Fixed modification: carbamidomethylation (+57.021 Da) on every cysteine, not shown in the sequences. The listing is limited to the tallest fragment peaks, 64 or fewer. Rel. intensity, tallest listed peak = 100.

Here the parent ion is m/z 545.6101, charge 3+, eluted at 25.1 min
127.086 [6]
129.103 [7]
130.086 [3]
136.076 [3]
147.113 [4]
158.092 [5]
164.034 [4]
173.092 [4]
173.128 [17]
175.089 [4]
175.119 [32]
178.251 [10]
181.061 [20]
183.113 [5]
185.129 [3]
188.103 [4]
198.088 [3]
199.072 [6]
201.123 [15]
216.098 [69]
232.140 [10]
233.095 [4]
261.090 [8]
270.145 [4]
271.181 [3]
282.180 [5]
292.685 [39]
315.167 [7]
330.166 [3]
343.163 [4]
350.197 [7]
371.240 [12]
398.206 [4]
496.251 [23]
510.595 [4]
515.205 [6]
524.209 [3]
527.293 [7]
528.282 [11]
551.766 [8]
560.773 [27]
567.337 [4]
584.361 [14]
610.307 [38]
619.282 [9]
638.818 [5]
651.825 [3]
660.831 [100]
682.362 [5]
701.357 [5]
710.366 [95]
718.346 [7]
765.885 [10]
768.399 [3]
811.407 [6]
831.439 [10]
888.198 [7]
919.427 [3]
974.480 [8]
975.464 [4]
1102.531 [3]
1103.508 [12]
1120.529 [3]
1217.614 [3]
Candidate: SQVTVEYEDGRPVR - almost certain
Formula: C69H111N21O25 | Precursor error: +1.5 ppm | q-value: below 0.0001 | Stretches of unproven order: S1-Q2, Y7-E8, G10-R11, P12-V13
Assignments: y1 +R at 175.12, y3 +PV at 371.24, y5 +GR at 584.36, y5^2 at 292.69, y6^2 +D at 350.20, y8^2 +YE at 496.25, y9 +E at 1120.53, y9^2 at 560.77, y10^2 +V at 610.31, y11^2 +T at 660.83, y12^2 +V at 710.37, b2 +SQ at 216.10, b3 +V at 315.17, y1-NH3 at 158.09, y5-NH3 at 567.34, y6-NH3 at 682.36, y7-NH3 at 811.41, y9-H2O at 1102.53, y9-NH3 at 1103.51, y9-H2O^2 at 551.77, y11-H2O^2 at 651.83, y12-H2O^2 at 701.36, y13-NH3^2 at 765.89, b2-H2O at 198.09, b2-NH3 at 199.07, b4-H2O at 398.21, a2 at 188.10, internal-VT-CO at 173.13, internal-VT-H2O at 183.11, internal-VT at 201.12, internal-TVE at 330.17, immonium Y at 136.08

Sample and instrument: The sample originates from Moorella thermoacetica ATCC 39073. Sample conditions: strain: ATCC 39073. Proteins were subjected to digestion with trypsin. The mass spectrometer used was Orbitrap Fusion Lumos, with HCD as the fragmentation method.